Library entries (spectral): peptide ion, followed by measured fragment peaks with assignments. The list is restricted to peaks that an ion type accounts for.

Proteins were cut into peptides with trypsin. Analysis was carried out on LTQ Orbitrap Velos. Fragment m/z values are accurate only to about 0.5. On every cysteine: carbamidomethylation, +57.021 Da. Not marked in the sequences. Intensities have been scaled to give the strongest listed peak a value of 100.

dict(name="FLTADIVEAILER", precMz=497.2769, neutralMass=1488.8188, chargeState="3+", ms2=[(175.07, 5, "y1"), (233.14, 3, "a2"), (243.14, 2, "b2-H2O"), (286.20, 3, "y2-H2O"), (301.16, 9, "y5++"), (304.15, 59, "y2"), (356.80, 10, "y6-H2O++"), (365.83, 19, "y6++"), (380.83, 28, "b7++"), (417.29, 100, "y3"), (418.26, 22, "y3 isotope"), (445.37, 26, "b8++"), (471.96, 8, "y8++ or b9-H2O++"), (480.65, 40, "b9++"), (512.37, 2, "y4-H2O"), (528.39, 12, "b10-H2O++"), (530.36, 50, "y4"), (531.38, 11, "y4 isotope"), (537.47, 61, "b10++"), (548.37, 3, "b5"), (585.07, 10, "b11-H2O++"), (594.05, 56, "b11++"), (601.41, 34, "y5"), (602.45, 12, "y5 isotope"), (615.45, 15, "y11++"), (661.36, 29, "b6"), (662.40, 8, "b6 isotope"), (730.45, 32, "y6"), (731.44, 12, "y6 isotope"), (760.42, 17, "b7"), (761.49, 5, "b7 isotope"), (829.46, 3, "y7"), (889.47, 21, "b8"), (890.46, 9, "b8 isotope"), (942.58, 4, "y8"), (943.61, 3, "y8 isotope"), (960.46, 32, "b9"), (961.49, 14, "b9 isotope"), (1073.60, 10, "b10"), (1074.65, 6, "b10 isotope")])
Chance of being right: 0.99

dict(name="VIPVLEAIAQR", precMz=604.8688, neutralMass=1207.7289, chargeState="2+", ms2=[(213.17, 2, "b2"), (303.22, 5, "y2"), (374.29, 8, "y3"), (487.43, 4, "y4"), (498.97, 100, "y9++"), (522.45, 3, "b5"), (558.42, 4, "y5"), (651.51, 2, "b6"), (722.48, 5, "b7"), (835.56, 8, "b8"), (836.55, 3, "b8 isotope"), (906.58, 6, "b9"), (907.57, 2, "b9 isotope"), (996.63, 18, "y9"), (997.61, 6, "y9 isotope"), (1034.60, 3, "b10")])
Chance of being right: 0.99

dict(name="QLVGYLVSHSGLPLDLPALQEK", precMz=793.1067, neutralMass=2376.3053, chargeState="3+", ms2=[(562.48, 100, "y10++ or b11-H2O++"), (619.01, 20, "y11++ or b12-H2O++"), (627.95, 26, "b12++"), (685.45, 28, "y6"), (686.49, 7, "y6 isotope"), (798.55, 6, "y7"), (846.85, 12, "b16++"), (913.36, 19, "y8"), (1068.78, 13, "y20++"), (1123.58, 38, "y10"), (1124.58, 20, "y10 isotope"), (1254.65, 31, "b12"), (1255.65, 16, "b12 isotope")])
Chance of being right: 0.99